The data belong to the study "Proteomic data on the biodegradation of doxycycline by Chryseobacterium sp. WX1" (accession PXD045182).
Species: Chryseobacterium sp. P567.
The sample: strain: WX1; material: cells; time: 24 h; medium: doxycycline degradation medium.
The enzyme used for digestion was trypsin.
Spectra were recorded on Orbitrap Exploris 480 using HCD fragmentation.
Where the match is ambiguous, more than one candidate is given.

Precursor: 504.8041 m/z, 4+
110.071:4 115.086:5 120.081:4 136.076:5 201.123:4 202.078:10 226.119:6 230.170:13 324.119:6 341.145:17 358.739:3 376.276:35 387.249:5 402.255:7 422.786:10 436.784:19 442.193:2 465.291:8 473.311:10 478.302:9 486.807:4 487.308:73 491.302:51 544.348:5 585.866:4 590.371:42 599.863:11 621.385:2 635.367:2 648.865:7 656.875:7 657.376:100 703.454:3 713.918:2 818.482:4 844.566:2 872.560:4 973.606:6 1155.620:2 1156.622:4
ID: (tmt)-K(tmt)EGVTPQDIVDK(tmt) (very strong)
PTMs: a TMT 6/10/11-plex tag on the N-terminus, a TMT 6/10/11-plex tag on K1 and a TMT 6/10/11-plex tag on K12
Precursor mass error: +0.1 ppm
Explained intensity: 81%
Bond coverage: 9 of 11
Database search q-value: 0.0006
Precursor neutral mass: 2015.187 Da
Order taken from the database: K1-E2, P6-Q7
Peak identities: 376.276 [y1 +K(tmt)]; 491.302 [y2 +D]; 590.371 [y3 +V]; 703.454 [y4 +I]; 818.482 [y5 +D]; 358.739 [b2^2 +(tmt)-K(tmt)E]; 387.249 [b3^2 +G]; 872.560 [b4 +V]; 436.784 [b4^2]; 973.606 [b5 +T]; 487.308 [b5^2]; 599.863 [b7^2 +PQ]; 657.376 [b8^2 +D]; 713.918 [b9^2 +I]; 478.302 [b5-H2O^2]; 648.865 [b8-NH3^2]; 844.566 [a4]; 201.123 [int(VT)]; 226.119 [int(PQ)]; 341.145 [int(PQD)]; 442.193 [int(TPQD)]; 230.170 [whole tag]